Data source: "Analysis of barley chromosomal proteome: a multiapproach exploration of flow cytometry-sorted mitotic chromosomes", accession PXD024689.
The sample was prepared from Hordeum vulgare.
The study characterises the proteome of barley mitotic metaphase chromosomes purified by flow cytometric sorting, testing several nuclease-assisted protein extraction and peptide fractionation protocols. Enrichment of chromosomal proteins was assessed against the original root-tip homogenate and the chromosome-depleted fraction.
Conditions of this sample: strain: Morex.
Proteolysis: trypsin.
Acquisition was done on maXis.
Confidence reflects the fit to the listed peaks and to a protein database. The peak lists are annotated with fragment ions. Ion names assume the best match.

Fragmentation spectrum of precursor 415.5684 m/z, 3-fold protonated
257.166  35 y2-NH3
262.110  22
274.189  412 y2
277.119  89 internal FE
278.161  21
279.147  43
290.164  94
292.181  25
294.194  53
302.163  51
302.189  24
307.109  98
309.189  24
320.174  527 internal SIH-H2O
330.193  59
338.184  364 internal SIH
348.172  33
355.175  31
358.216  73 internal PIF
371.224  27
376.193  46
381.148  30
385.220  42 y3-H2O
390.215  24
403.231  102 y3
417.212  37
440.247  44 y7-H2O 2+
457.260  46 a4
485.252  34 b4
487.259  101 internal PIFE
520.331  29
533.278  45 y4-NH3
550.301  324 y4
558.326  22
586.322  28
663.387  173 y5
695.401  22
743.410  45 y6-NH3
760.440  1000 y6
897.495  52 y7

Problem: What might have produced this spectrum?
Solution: FSIHPIFEVR (confident, 99%)